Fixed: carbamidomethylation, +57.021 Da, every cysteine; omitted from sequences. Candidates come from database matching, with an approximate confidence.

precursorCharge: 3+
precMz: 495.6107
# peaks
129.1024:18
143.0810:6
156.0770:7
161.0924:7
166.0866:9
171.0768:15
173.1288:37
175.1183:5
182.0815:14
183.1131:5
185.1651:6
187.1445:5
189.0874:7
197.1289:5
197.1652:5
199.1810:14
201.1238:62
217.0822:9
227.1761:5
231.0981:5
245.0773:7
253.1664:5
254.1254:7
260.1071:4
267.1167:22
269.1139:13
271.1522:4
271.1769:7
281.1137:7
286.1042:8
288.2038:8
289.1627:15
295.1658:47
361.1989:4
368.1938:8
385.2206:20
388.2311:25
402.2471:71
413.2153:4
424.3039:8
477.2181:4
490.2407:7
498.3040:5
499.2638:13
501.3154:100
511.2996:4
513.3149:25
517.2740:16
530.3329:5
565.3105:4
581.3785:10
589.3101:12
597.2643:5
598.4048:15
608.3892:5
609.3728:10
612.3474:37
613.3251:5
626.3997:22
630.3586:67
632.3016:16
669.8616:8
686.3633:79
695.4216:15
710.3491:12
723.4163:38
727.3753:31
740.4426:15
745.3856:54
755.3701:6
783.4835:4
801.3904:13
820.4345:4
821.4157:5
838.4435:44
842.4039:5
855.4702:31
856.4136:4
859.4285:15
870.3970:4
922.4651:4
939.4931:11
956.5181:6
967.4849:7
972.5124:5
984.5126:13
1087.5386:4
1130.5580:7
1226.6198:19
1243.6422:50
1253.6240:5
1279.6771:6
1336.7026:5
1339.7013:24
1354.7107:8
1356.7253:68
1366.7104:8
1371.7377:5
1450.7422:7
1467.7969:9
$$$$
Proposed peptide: KLRDLNDEVNRL
Conf.: very strong
Alternatives: n/a
Theoretical neutral mass: 1483.8107 Da; From protein: Protein isy-1 (isy-1, Q20716); Position in protein: 70-81; Species: Caenorhabditis elegans; Observed mass: 1483.810 Da; Order taken from the database: R11-L12
Fragment assignments: y2 at 288.20 | y3 at 402.25 | y4 at 501.32 | y5 at 630.36 | y6 at 745.39 | y7 at 859.43 | y8 at 972.51 | y9 at 1087.54 | y10 at 1243.64 | y11 at 1356.73 | b4 at 513.31 | b5 at 626.40 | b6 at 740.44 | b7 at 855.47 | b8 at 984.51 | y2-NH3 at 271.18 | y3-NH3 at 385.22 | y5-H2O at 612.35 | y6-H2O at 727.38 | y7-NH3 at 842.40 | y10-NH3 at 1226.62 | y11-NH3 at 1339.70 | y11-H2O++ at 669.86 | b5-H2O at 608.39 | b5-NH3 at 609.37 | b6-NH3 at 723.42 | b7-NH3 at 838.44 | b8-NH3 at 967.48 | b11-NH3 at 1336.70 | a5 at 598.40 | a8 at 956.52 | int. DE-CO at 217.08 | int. DE at 245.08 | int. NR at 271.15 | int. LRDL at 498.30 | int. RDLN at 499.26

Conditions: Biological source: Caenorhabditis elegans. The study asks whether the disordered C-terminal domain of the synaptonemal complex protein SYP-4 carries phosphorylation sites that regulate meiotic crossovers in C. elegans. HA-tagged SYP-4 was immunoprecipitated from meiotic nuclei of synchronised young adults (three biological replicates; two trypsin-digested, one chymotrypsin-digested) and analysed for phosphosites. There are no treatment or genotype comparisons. Experimental condition: strain: syp-4::ha(ie29); gfp::cosa-1(meIs8); genotype: HA-tagged SYP-4, GFP-tagged COSA-1; material: meiotic nuclei from germline; time: young adult (48 hours after L1); medium: peptone-enriched nematode growth medium with E. coli OP50; treatment: bait: anti-HA antibody (SYP-4::HA); extract: anti-HA immunoprecipitation, in-gel digestion. The digestion used chymotrypsin.